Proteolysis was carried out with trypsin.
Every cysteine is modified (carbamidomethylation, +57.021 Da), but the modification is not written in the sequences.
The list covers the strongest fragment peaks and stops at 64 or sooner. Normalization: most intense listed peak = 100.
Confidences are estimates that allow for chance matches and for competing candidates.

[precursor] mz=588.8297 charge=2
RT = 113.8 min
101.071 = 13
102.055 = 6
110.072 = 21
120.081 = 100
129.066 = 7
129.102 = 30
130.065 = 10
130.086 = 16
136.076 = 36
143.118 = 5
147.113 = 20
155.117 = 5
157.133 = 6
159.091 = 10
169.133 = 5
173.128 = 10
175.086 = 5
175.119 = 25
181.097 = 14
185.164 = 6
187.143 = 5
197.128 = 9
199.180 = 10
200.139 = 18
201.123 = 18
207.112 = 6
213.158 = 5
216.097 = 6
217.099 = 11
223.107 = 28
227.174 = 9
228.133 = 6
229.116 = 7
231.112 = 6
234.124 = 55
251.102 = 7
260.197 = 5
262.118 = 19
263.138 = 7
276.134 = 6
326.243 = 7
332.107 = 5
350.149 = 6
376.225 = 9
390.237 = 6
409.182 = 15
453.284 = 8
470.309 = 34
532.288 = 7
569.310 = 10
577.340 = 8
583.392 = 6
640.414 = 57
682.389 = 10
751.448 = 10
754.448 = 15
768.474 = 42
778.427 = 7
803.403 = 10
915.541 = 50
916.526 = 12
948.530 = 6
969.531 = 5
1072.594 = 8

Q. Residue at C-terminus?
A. R, that is, arginine.

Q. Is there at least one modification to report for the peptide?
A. No, nothing to report.

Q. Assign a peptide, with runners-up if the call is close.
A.
- NFFQGLPVVR - almost certain

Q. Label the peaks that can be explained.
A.
  101.071 imm Q
  120.081 imm F
  169.133 int. PV-CO
  175.119 y1
  197.128 int. PV
  234.124 a2
  262.118 b2
  276.134 int. FQ
  376.225 y7-NH3²⁺
  453.284 y4-NH3
  470.309 y4
  583.392 y5
  640.414 y6
  751.448 y7-NH3
  768.474 y7
  915.541 y8

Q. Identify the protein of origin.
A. Magnesium transporter NIPA4 (Nipal4, Q8BZF2), residues 253 to 262.

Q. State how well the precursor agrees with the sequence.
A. Expected m/z 588.8298; deviation -0.2 ppm.